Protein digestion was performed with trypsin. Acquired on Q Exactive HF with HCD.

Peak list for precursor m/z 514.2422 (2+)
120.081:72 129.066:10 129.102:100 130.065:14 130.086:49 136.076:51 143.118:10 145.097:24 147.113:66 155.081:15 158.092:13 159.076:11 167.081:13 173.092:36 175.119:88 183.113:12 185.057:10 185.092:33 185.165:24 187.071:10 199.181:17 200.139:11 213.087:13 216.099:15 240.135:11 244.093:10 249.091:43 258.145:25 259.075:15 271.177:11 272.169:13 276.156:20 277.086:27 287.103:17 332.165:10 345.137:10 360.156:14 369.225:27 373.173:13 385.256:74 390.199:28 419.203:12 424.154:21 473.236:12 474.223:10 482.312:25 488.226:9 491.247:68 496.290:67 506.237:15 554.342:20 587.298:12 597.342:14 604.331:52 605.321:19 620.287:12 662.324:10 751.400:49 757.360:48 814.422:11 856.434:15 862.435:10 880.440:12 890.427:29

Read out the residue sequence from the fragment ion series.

The precursor appears at m/z 514.2422 with charge 2+; its neutral mass is 1026.470 Da.

For the y series, read from the C-terminus and start from water plus a proton (19.018):
y1 147.113: +128.095 = K
y2 276.156: +129.043 = E
y3 390.199: +114.043 = N
y4 491.247: +101.048 = T
y5 604.331: +113.084 = L/I
y6 751.400: +147.069 = F
y7 880.440: +129.040 = E
Remainder from the last y ion to MH+: 147.04 = M(+15.99)

b fragments, read from the N-terminus, starting with one proton (1.007):
b2 277.086: +276.079 = a mass that would fit E + M(+15.99)
b3 424.154: +147.068 = F

Matched to M(ox)EFLTNEK, 1026.469 Da calc. Note that the steps do not separate L from I.

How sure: 99%
What each peak is:
120.08: imm F
129.10: y1-H2O
130.09: y1-NH3
147.11: y1
213.09: b2-CH4SO
249.09: a2
258.15: y2-H2O
259.08: b2-H2O
276.16: y2
277.09: b2
360.16: b3-CH4SO
373.17: y3-NH3
390.20: y3
424.15: b3
473.24: y4-H2O
474.22: y4-NH3
491.25: y4
604.33: y5
751.40: y6
862.44: y7-H2O
880.44: y7